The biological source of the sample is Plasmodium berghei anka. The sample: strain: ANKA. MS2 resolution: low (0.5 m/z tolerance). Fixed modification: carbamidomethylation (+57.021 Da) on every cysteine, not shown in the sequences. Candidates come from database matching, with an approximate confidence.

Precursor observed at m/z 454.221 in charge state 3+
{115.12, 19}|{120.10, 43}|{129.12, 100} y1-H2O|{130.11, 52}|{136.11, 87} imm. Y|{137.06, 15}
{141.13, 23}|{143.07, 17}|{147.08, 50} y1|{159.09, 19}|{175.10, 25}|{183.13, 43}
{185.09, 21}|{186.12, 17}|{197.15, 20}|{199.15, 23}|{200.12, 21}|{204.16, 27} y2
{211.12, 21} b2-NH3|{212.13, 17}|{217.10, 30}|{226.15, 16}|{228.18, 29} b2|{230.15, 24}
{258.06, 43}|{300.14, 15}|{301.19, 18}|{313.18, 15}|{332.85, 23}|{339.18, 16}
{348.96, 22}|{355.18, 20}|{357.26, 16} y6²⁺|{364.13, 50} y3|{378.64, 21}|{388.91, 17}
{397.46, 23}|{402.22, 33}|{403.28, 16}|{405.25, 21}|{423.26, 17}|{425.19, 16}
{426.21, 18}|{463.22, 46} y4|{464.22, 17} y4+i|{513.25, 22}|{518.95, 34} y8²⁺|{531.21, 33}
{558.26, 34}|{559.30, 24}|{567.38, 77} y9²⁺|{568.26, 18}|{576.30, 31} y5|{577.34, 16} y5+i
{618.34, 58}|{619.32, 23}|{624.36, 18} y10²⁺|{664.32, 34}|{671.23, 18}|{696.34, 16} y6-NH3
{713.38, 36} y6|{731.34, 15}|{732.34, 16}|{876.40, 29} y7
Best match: INPCYHIVCGK (99%)
Modified residues: only the fixed ones; Explained intensity: 39%; Residues the ladder does not order: none